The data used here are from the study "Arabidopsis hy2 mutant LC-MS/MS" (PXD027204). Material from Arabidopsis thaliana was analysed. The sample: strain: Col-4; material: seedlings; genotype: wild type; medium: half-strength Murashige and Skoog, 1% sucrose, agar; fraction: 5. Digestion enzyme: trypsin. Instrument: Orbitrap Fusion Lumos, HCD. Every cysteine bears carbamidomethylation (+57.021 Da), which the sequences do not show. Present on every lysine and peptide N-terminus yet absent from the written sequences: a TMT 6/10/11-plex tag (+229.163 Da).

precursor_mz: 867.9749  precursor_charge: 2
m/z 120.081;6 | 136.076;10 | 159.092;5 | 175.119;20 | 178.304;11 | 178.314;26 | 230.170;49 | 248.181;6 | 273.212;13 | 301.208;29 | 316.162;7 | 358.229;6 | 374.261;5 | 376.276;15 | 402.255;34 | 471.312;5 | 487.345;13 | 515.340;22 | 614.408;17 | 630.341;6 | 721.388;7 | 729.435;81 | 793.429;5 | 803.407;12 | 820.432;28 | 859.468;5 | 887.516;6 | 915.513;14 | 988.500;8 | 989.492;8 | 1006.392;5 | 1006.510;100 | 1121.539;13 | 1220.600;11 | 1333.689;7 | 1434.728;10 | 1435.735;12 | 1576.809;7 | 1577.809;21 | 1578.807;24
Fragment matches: 175.119 y(1)+ +R; 820.432 y(8)+; 1006.510 y(9)+ +W; 1121.539 y(10)+ +D; 1220.600 y(11)+ +V; 1333.689 y(12)+ +I; 1434.728 y(13)+ +T; 301.208 b(1)+ +A; 402.255 b(2)+ +T; 515.340 b(3)+ +I; 614.408 b(4)+ +V; 729.435 b(5)+ +D; 915.513 b(6)+ +W; 316.162 y(3)-NH3+; 803.407 y(8)-NH3+; 988.500 y(9)-H2O+; 989.492 y(9)-NH3+; 273.212 a(1)+; 374.261 a(2)+; 487.345 a(3)+; 887.516 a(6)+; 136.076 imm(Y); 159.092 imm(W); 230.170 whole tag; 1435.735 y(13)+ iso1
Ranked matches:
1. ATIVDWPGLGYSAR | very high
Modified residues: only the fixed ones
Intensity explained: 77%
Bonds covered: 7 of 13
Neutral mass: 1733.935 Da